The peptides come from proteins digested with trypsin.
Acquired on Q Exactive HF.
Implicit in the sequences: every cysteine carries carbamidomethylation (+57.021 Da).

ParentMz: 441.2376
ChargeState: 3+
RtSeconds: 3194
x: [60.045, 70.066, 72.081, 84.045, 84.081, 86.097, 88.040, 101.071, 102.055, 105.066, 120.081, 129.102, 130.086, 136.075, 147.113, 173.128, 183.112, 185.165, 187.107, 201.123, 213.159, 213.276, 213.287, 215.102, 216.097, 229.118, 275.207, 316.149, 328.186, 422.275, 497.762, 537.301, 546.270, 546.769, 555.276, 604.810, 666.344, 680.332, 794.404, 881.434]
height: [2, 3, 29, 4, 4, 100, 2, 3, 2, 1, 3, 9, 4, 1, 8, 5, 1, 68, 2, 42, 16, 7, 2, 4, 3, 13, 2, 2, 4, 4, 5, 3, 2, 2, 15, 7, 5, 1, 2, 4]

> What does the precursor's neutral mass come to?
Subtract 1.00728 from the m/z and multiply the result by 3: 1320.691 Da.

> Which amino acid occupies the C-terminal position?
Lysine, written K.

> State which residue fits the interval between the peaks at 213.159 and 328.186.
Here the gap is 115.027, a match for aspartate (D) with its residue mass of 115.027.

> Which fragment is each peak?
86.097 immonium L/I, 185.165 a_2, 201.123 int LS, 72.081 immonium V, 213.159 b_2, 555.276 y_9^2, 229.118 int DL, 129.102 y_1-H2O, 147.113 y_1, 604.810 y_10^2, 497.762 y_8^2, 666.344 y_5, 173.128 int LS-CO, 422.275 y_3, 84.081 immonium K-NH3, 881.434 y_7, 130.086 y_1-NH3, 328.186 b_3, 215.102 int VD, 84.045 immonium E-H2O, 537.301 y_4, 101.071 immonium Q, 120.081 immonium F, 216.097 int SQ, 275.207 y_2, 88.040 immonium D, 187.107 int VD-CO, 316.149 int DLS, 546.270 y_9-H2O^2, 546.769 y_9-H2O^2 isotope, 60.045 immonium S, 102.055 immonium E, 794.404 y_6, 183.112 int LS-H2O

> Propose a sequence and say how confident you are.
#1 LVDLSQEDFKK [99%]

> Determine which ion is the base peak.
It is immonium L/I at m/z 86.097: the immonium ion of leucine or isoleucine.

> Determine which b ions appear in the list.
b2 and b3.

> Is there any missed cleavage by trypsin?
1 in total, after K10.

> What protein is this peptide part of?
Alcohol dehydrogenase (NADP ) (CNAG_01896, J9VUF9), residues 276 to 286.